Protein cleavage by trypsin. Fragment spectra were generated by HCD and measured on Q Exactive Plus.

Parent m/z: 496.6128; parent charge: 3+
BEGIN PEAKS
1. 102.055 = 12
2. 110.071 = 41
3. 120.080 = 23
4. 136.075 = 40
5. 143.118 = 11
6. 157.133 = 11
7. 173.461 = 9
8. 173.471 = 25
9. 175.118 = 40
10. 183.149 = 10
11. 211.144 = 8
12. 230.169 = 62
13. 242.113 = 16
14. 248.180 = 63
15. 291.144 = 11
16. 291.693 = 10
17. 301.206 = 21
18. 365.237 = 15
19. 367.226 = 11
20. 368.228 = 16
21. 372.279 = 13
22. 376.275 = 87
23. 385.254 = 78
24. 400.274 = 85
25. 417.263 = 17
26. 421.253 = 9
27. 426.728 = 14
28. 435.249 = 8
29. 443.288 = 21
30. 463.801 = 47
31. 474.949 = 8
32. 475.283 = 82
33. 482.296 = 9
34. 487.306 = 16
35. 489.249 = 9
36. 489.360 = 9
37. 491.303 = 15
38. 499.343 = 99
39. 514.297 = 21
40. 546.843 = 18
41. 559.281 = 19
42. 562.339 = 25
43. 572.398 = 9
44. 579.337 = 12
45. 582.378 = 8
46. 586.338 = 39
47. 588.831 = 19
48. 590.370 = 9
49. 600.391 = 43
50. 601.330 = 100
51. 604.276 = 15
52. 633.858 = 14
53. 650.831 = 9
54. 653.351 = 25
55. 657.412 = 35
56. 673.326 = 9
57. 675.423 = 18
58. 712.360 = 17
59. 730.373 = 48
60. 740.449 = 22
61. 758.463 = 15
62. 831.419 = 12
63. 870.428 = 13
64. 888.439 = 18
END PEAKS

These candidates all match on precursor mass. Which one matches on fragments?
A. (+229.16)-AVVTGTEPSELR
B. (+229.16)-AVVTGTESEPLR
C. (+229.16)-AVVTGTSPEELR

Best fit: B
How many b and y ions match? 11 for A, 13 for B and 10 for C.

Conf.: firm
Fragment ions: {"175.12": "y1", "385.25": "y3", "514.30": "y4", "601.33": "y5", "730.37": "y6", "831.42": "y7", "888.44": "y8", "301.21": "b1", "400.27": "b2", "499.34": "b3", "600.39": "b4", "657.41": "b5", "758.46": "b6", "368.23": "y3-NH3", "712.36": "y6-H2O", "870.43": "y8-H2O", "582.38": "b4-H2O", "740.45": "b6-H2O", "372.28": "a2", "572.40": "a4", "183.15": "int. PL-CO", "211.14": "int. PL", "102.06": "immonium E", "230.17": "cleaved tag"}